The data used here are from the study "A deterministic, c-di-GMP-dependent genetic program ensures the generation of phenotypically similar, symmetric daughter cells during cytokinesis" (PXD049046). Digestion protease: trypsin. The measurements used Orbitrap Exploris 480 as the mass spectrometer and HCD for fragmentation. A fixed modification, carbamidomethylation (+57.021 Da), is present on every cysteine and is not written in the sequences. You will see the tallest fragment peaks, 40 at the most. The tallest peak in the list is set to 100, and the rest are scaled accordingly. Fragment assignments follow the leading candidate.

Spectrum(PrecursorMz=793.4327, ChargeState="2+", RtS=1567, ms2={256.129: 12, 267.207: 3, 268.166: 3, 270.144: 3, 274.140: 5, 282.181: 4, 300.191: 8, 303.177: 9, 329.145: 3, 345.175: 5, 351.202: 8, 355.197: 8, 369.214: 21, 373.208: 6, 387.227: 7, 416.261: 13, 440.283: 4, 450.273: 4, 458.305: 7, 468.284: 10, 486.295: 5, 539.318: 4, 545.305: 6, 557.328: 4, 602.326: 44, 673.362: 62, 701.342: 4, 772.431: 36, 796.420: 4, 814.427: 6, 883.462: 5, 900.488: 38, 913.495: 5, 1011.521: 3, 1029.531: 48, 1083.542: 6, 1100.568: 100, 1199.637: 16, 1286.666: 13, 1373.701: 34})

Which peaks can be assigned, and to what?
* 303.177 = y2 +QR
* 416.261 = y3 +I
* 545.305 = y4 +E
* 602.326 = y5 +G
* 673.362 = y6 +A
* 772.431 = y7 +V
* 900.488 = y8 +Q
* 1029.531 = y9 +E
* 1100.568 = y10 +A
* 1199.637 = y11 +V
* 1286.666 = y12 +S
* 1373.701 = y13 +S
* 300.191 = b3 +VLS
* 387.227 = b4 +S
* 486.295 = b5 +V
* 557.328 = b6 +A
* 814.427 = b8 +EQ
* 913.495 = b9 +V
* 883.462 = y8-NH3
* 1011.521 = y9-H2O
* 1083.542 = y10-NH3
* 282.181 = b3-H2O
* 369.214 = b4-H2O
* 468.284 = b5-H2O
* 539.318 = b6-H2O
* 796.420 = b8-H2O
* 256.129 = internal-SSV-H2O
* 274.140 = internal-SSV
* 329.145 = internal-AEQ
* 345.175 = internal-SSVA

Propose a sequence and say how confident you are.
VLSSVAEQVAGEIQR (confident, 99%)